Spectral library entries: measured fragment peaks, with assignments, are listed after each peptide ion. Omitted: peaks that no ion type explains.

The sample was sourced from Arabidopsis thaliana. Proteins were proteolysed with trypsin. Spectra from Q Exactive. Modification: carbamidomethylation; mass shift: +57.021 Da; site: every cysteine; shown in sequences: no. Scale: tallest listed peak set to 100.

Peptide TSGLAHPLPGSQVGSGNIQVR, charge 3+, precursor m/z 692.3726
830.450 : 100 <y8>
777.429 : 24 <b8>
929.514 : 23 <y9>
1146.590 : 23 <b12>
773.432 : 20 <y7>
686.399 : 17 <y6>
567.289 : 14 <b6>
402.246 : 10 <y3>
1000.523 : 9 <b11-H2O>
175.119 : 9 <y1>
370.172 : 8 <int PGSQ>
812.441 : 8 <y8-H2O>
1018.533 : 7 <b11>
813.433 : 7 <y8-NH3>
649.839 : 7 <y13^2>
161.092 : 6 <a2>
931.505 : 6 <b10>
565.300 : 5 <b12-H2O^2 M+1>
1128.583 : 5 <b12-H2O>
189.088 : 5 <b2>
564.794 : 5 <b12-H2O^2>
629.376 : 5 <y5>
749.434 : 4 <a8>
155.082 : 4 <int PG>
515.332 : 4 <y4>
274.189 : 4 <y2>
573.797 : 4 <b12^2>
549.275 : 4 <b6-H2O>
623.325 : 3 <b13^2>
406.724 : 3 <y8-H2O^2>
242.114 : 3 <int PGS>
228.098 : 3 <b3-H2O>
1040.546 : 3 <y10-NH3>
520.787 : 3 <y10-NH3^2>
520.295 : 3 <y10-H2O^2>
216.100 : 3 <int SQ>
348.204 : 3 <int HPL>
145.062 : 3 <int SG>
500.764 : 2 <b11-H2O^2>
Estimated confidence: 99%